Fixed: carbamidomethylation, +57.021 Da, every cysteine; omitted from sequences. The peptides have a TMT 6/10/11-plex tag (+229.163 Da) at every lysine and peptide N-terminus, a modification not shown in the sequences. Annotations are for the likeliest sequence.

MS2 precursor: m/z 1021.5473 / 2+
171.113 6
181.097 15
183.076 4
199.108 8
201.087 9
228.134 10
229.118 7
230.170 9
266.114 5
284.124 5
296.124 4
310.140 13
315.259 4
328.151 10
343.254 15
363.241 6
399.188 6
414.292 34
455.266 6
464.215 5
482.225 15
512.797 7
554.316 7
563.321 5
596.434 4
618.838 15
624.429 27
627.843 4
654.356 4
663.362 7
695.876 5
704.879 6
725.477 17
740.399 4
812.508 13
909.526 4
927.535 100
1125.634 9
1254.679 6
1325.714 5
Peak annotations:
mz,ion
171.113,int(AV)
181.097,int(PT-H2O)
199.108,int(PT)
201.087,y2-H2O
228.134,int(AVG)
229.118,int(VE)
230.170,tag ion
310.140,int(PTE-H2O)
315.259,a1
328.151,int(PTE)
343.254,b1
399.188,int(PTEA)
414.292,b2
596.434,a4
624.429,b4
725.477,b5
812.508,b6
909.526,b7-H2O
927.535,b7
1125.634,b9
1254.679,b10
1325.714,b11
ID: LAPITSDPTEATAVGAVEA (confidence 0.99)
Mods: only the fixed ones
Molecular formula: C86[13C]4H149N20[15N]O32
Intensity explained: 74%
Cleavages seen: 9 of 18
Taxon: Homo sapiens
Termini: one end was not made by the enzyme
Order taken from the database: P3-I4, P8-T9, T12-A19

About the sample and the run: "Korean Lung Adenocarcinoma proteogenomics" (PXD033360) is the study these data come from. The biological material was derived from Homo sapiens. Experimental condition: material: lung tissue; clinical group: never-smoker lung adenocarcinoma without EGFR or ALK alteration; extract: tryptic peptides, high-pH reversed-phase fraction, global proteome; fraction: 9. Proteins were subjected to digestion with trypsin. The measurements used Q Exactive as the mass spectrometer and HCD for fragmentation.